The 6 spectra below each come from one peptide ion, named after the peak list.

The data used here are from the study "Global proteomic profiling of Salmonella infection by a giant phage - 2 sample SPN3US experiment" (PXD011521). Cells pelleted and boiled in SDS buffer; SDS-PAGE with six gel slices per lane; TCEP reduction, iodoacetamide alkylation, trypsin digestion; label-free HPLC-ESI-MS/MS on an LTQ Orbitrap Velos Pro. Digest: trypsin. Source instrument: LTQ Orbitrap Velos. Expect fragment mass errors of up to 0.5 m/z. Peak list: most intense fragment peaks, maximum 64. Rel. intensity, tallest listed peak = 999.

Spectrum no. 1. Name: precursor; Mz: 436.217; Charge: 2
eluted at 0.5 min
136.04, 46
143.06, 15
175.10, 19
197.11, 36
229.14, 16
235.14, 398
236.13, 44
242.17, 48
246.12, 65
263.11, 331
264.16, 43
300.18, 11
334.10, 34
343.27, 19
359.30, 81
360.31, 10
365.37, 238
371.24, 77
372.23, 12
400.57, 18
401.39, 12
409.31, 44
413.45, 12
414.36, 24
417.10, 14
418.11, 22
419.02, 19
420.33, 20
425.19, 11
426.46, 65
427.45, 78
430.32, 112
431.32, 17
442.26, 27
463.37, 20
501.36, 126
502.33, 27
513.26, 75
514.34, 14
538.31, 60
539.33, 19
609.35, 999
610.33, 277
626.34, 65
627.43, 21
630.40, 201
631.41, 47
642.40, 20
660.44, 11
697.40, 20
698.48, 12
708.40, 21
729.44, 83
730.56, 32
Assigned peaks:
- y(3), 409.31
- y(4), 538.31
- y(5), 609.35
- y(6), 708.40
- b(2), 263.11
- b(3), 334.10
- a(2), 235.14
- y(4) M+1, 539.33
- y(5) M+1, 610.33
Proposed sequence: YVAESFR [secure, 99%]
Theoretical neutral mass: 870.4236 Da
Share of listed intensity explained: 52%

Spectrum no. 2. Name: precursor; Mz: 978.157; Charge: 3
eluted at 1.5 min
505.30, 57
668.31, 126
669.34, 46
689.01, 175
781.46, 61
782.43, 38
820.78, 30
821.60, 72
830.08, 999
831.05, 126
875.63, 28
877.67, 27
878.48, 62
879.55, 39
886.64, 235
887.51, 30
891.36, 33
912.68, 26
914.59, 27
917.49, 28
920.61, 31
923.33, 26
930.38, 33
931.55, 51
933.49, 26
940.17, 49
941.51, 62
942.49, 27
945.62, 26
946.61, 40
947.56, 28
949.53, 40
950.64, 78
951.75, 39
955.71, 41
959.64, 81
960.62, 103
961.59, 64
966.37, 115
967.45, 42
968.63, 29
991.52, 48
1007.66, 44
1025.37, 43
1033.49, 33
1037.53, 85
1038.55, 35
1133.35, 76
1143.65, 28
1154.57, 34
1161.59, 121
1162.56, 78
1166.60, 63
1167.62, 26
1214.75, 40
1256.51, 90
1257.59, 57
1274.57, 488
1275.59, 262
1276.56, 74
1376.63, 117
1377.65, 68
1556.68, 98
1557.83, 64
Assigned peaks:
- y(4), 505.30
- y(5), 668.31
- y(8), 966.37
- y(9), 1037.53
- y(10), 1166.60
- y(12), 1376.63
- y(12)(2+), 689.01
- y(15)(2+), 830.08
- y(16)(2+), 886.64
- y(17)(2+), 950.64
- b(9), 920.61
- b(10), 1033.49
- b(11), 1161.59
- b(12), 1274.57
- b(15), 1556.68
- b(23)(2+), 1214.75
- y(7)-18, 891.36
- b(12)-18, 1256.51
- y(5) M+1, 669.34
- y(8) M+1, 967.45
- y(9) M+1, 1038.55
- b(11) M+1, 1162.56
- y(10) M+1, 1167.62
- b(12) M+1, 1275.59
- y(12) M+1, 1377.65
- b(15) M+1, 1557.83
Proposed sequence: VALFSTGDELQLPGQPLEAGQIYDTNR [probable, 90%]
Theoretical neutral mass: 2931.4614 Da
Share of listed intensity explained: 67%

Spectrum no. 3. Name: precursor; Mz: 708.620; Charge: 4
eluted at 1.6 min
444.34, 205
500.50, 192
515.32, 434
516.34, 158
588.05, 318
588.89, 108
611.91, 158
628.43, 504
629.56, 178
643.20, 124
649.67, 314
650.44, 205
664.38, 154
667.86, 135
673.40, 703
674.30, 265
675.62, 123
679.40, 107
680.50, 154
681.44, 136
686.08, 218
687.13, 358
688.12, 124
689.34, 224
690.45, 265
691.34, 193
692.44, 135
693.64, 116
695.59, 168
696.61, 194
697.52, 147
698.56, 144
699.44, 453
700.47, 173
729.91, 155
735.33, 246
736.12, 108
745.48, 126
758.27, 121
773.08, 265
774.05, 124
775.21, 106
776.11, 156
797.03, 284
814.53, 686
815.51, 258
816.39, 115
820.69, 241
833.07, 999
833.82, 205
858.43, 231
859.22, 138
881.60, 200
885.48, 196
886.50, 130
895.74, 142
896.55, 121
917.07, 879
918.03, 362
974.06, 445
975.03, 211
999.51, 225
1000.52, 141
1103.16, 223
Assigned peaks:
- y(4), 444.34
- y(5), 515.32
- y(6), 628.43
- y(7), 699.44
- y(8), 814.53
- y(9), 885.48
- y(10), 999.51
- b(15)(2+), 833.07
- b(16)(2+), 881.60
- b(16)(3+), 588.05
- b(17)(2+), 917.07
- b(18)(2+), 974.06
- b(18)(3+), 649.67
- b(12)(2+) or b(19)(3+), 673.40
- y(5) M+1, 516.34
- y(6) M+1, 629.56
- y(7) M+1, 700.47
- y(8) M+1, 815.51
- y(9) M+1, 886.50
- y(10) M+1, 1000.52
Proposed sequence: DKLGFGIYNVHTGFDPANADALAALLK [secure, 99%]
Theoretical neutral mass: 2830.4654 Da
Share of listed intensity explained: 49%

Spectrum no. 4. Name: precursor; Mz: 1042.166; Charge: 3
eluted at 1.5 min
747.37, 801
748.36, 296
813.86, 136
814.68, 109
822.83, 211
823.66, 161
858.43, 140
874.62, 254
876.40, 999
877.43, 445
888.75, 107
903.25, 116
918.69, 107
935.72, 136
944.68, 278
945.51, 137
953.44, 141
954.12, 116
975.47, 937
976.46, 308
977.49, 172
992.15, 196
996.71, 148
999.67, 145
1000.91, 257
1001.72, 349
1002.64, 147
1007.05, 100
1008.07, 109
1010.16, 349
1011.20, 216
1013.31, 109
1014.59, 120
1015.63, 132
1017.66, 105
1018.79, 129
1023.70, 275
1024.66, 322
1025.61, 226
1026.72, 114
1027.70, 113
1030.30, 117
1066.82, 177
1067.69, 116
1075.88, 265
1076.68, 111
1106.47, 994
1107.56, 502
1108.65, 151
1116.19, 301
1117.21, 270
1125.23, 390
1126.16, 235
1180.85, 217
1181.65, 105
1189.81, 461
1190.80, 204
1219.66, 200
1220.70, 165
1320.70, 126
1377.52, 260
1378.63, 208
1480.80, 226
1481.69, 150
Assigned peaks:
- y(7), 747.37
- y(8), 876.40
- y(9), 975.47
- y(10), 1106.47
- y(11), 1219.66
- y(12), 1320.70
- y(13), 1377.52
- y(16)(2+), 822.83
- b(9), 1014.59
- b(16)(2+), 874.62
- b(18)(2+), 953.44
- b(19)(2+), 1010.16
- b(21)(2+), 1125.23
- b(22)(2+), 1189.81
- y(8)-18, 858.43
- b(21)-18(2+), 1116.19
- b(28)-18(2+) or b(13), 1480.80
- y(7) M+1, 748.36
- y(8) M+1, 877.43
- y(9) M+1, 976.46
- y(10) M+1, 1107.56
- y(11) M+1, 1220.70
- y(13) M+1, 1378.63
Proposed sequence: LIDYGFHAPTMSFPVAGTLMVEPTESEGK [probable, 90%]
Theoretical neutral mass: 3123.4933 Da
Share of listed intensity explained: 56%

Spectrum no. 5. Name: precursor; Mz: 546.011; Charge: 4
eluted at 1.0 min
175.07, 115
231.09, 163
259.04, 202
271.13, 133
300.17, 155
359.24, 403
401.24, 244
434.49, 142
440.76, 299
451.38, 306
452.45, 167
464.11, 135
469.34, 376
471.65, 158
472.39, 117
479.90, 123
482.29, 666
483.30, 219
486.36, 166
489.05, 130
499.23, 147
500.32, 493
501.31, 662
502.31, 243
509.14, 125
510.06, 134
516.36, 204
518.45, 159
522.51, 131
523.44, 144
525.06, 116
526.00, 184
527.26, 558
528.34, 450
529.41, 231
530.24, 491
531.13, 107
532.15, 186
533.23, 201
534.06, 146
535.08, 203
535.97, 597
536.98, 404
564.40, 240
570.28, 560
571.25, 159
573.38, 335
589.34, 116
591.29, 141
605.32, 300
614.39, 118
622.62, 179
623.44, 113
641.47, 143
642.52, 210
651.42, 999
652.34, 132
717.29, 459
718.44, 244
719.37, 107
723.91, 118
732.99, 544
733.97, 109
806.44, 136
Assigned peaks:
- y(4), 570.28
- y(5), 717.29
- y(5)(2+), 359.24
- y(7)(2+), 469.34
- b(10)(2+), 573.38
- b(12)(2+), 651.42
- b(13)(2+), 732.99
- b(14)(2+), 806.44
- y(4) M+1, 571.25
- y(5) M+1, 718.44
Proposed sequence: TGEQFERPVTVGYM[+15.9949]YM[+15.9949]LK [probable, 90%]
Theoretical neutral mass: 2180.0282 Da
Share of listed intensity explained: 26%

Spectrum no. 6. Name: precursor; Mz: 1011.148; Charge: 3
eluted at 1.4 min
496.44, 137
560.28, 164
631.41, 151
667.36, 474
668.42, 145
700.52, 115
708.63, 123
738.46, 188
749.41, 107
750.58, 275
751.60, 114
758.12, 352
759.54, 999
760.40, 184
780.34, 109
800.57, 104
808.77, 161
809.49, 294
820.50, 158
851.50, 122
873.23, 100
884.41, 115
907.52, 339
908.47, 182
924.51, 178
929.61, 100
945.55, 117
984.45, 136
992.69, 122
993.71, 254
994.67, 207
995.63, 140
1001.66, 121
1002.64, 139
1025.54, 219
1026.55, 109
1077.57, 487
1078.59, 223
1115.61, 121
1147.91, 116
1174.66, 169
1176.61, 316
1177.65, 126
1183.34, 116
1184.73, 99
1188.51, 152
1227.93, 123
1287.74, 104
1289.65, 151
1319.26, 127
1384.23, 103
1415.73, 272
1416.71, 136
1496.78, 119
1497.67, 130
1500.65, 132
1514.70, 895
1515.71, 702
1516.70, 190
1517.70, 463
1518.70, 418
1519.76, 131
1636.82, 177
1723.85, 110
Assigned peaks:
- y(4), 496.44
- y(6), 667.36
- y(7), 738.46
- y(8), 809.49
- y(9), 924.51
- y(10), 1025.54
- y(11), 1188.51
- y(12), 1289.65
- y(14), 1517.70
- y(14)(2+), 759.54
- y(16)(2+), 873.23
- y(17)(2+), 929.61
- b(5), 560.28
- b(6), 631.41
- b(11), 1174.66
- b(12), 1287.74
- b(13), 1415.73
- b(14), 1514.70
- b(14)(2+), 758.12
- b(21)(2+), 1147.91
- b(22)(2+), 1183.34
- b(25)(2+), 1319.26
- y(14)-18(2+), 750.58
- b(14)-18, 1496.78
- y(6) M+1, 668.42
- y(10) M+1, 1026.55
- b(13) M+1, 1416.71
- b(14)-18 M+1, 1497.67
- b(14) M+1, 1515.71
- y(14) M+1, 1518.70
Proposed sequence: EAFVLADGQNELQVPMTYTDAAGNTFTK [secure, 99%]
Theoretical neutral mass: 3030.4281 Da
Share of listed intensity explained: 59%